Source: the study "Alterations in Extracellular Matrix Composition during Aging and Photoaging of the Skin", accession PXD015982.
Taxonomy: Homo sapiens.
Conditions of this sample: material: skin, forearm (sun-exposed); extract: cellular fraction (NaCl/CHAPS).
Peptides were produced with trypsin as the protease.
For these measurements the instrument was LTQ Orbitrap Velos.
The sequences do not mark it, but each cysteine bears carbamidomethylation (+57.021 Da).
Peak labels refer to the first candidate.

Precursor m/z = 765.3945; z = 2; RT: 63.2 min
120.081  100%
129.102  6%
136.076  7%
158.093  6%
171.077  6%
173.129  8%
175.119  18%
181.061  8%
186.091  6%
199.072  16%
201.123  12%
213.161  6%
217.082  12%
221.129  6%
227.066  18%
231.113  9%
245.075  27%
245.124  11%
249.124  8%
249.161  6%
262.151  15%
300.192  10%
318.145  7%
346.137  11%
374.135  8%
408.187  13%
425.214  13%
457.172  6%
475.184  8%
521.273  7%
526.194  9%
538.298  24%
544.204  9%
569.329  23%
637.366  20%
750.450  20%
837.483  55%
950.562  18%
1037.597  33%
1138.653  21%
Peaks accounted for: y1 +R at 175.119, y2 +S at 262.151, y3 +Y at 425.214, y4 +L at 538.298, y5 +V at 637.366, y6 +L at 750.450, y7 +S at 837.483, y8 +L at 950.562, y9 +S at 1037.597, y10 +T at 1138.653, b2 +ED at 245.075, y1-NH3 at 158.093, y2-NH3 at 245.124, y3-NH3 at 408.187, y4-NH3 at 521.273, b2-H2O at 227.066, b3-H2O at 374.135, b4-H2O at 475.184, a2 at 217.082, internal-SL-CO at 173.129, internal-SL at 201.123, internal-LV at 213.161, internal-FT-CO at 221.129, internal-FT-H2O at 231.113, internal-FT at 249.124, internal-SLV at 300.192, imm(F) at 120.081, imm(Y) at 136.076
Best hit: EDFTSLSLVLYSR, near certain, 99%
Modified residues: none | Elemental formula: C69H108N16O23 | Protein: Vitamin D-binding protein (GC, P02774) | Protein positions: 38-50 | Organism: Homo sapiens | Measured neutral mass: 1528.774 Da